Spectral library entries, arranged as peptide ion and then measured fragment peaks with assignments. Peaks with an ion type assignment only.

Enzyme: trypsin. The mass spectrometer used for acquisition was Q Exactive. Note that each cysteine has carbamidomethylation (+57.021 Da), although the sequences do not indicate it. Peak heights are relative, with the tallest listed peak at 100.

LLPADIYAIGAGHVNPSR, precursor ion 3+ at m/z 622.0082
```text
* 199.180 -> 4 = a2
* 284.124 -> 9 = internal PAD
* 359.203 -> 2 = y3
* 397.207 -> 6 = internal LPAD
* 447.731 -> 10 = y9^2+
* 463.217 -> 4 = internal ADIY
* 473.243 -> 5 = y4
* 504.274 -> 8 = y10^2+
* 539.789 -> 5 = y11^2+
* 546.617 -> 16 = y16^3+
* 572.315 -> 9 = y5
* 631.309 -> 6 = internal PADIYA
* 677.861 -> 4 = y13^2+
* 709.377 -> 6 = y6
* 735.384 -> 7 = y14^2+
* 766.392 -> 27 = y7
* 770.892 -> 12 = y15^2+
* 837.430 -> 13 = y8
* 894.453 -> 100 = y9
* 1007.533 -> 49 = y10
* 1078.578 -> 54 = y11
```
Match confidence: 99%